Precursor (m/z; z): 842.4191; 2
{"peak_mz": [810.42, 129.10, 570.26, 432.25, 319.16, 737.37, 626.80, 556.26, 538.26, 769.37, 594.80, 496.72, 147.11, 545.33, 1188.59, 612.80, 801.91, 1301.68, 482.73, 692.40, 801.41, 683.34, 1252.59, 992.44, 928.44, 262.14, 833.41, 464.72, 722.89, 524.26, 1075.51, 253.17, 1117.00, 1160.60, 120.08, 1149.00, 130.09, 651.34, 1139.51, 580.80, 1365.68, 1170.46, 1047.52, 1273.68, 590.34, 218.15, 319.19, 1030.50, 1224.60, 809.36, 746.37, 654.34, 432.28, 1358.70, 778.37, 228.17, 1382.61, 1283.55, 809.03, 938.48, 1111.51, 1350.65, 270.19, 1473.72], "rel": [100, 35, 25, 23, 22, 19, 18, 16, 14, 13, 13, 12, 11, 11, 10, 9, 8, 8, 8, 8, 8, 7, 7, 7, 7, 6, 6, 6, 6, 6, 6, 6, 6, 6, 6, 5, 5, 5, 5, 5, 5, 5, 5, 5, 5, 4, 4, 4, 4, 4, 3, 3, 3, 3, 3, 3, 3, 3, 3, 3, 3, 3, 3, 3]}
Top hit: LRYGM[+15.9949]W[+31.9898]HFLLGDK
ID confidence: probable, 90%
Precursor mass error: -0.1 ppm
Backbone bonds with an ion: 8 of 12
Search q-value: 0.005
Residues the ladder does not order: L1-R2, Y3-M5, W6-H7
Fragment ions: 120.08: immonium F; 129.10: y(1)-H2O; 130.09: y(1)-NH3; 147.11: y(1); 253.17: b(2)-NH3; 262.14: y(2); 270.19: b(2); 319.16: y(3); 432.25: y(4); 496.72: b(7)(2+); 524.26: y(8)(2+); 545.33: y(5); 570.26: b(8)(2+); 626.80: b(9)(2+); 683.34: b(10)(2+); 692.40: y(6); 769.37: b(12)(2+); 810.42: parent-CH4SO(2+); 833.41: parent-H2O(2+); 928.44: b(7)-CH4SO; 992.44: b(7); 1030.50: y(8)-NH3; 1047.52: y(8); 1075.51: b(8)-CH4SO; 1111.51: a(8); 1139.51: b(8); 1188.59: b(9)-CH4SO; 1224.60: a(9); 1252.59: b(9); 1301.68: b(10)-CH4SO; 1350.65: y(11)-CH4SO; 1358.70: b(11)-CH4SO; 1365.68: b(10); 1473.72: b(12)-CH4SO

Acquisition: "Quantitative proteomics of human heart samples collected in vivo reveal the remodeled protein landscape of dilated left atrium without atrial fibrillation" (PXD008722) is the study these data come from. The sample was taken from Homo sapiens. Conditions of this sample: material: right atrium biopsy; clinical group: mitral valve regurgitation; fraction: 7. Protein digestion was performed with trypsin. Instrument: Q Exactive (fragmentation by HCD).